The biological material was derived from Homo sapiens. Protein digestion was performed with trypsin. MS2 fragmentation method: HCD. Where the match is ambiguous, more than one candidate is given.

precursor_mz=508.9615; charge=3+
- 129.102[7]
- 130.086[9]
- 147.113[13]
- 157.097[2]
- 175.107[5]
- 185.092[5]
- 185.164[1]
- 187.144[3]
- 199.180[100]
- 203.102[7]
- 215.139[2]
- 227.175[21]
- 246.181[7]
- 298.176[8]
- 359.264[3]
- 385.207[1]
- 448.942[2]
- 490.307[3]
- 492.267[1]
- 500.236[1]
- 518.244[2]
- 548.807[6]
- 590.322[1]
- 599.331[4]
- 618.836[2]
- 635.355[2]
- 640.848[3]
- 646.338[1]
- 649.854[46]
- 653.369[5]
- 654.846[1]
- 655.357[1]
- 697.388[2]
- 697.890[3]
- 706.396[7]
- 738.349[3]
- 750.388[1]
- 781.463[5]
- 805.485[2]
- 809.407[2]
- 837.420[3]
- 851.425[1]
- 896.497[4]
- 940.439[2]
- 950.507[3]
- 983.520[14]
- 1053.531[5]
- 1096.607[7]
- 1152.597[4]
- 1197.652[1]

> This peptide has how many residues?
The peptide is 13 residues long.

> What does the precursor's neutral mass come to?
M = (m/z − 1.00728) × 3 = 1523.863 Da.

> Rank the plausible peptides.
#1 LITTLSDKYMLVK, 99%

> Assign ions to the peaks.
199.180 a2
649.854 y11++
227.175 b2
983.520 y8
147.113 y1
130.086 y1-NH3
203.102 int TT
129.102 y1-H2O
246.181 y2
1096.607 y9
706.396 y12++
548.807 y9++
653.369 y5
175.107 int TT-CO
781.463 y6
185.092 int TT-H2O
599.331 y10++
896.497 y7
359.264 y3
187.144 int IT-CO
640.848 y11-H2O++
697.890 y12-H2O++ isotope
490.307 y4
697.388 y12-H2O++
215.139 int IT
1197.652 y10
590.322 y10-H2O++
492.267 y8++

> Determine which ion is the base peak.
It is a2 at m/z 199.180: the first 2 residues (LI), charge 1+, minus CO.

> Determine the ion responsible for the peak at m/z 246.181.
m/z 246.181 is identified as y2, representing the last 2 residues (VK), charge 1+.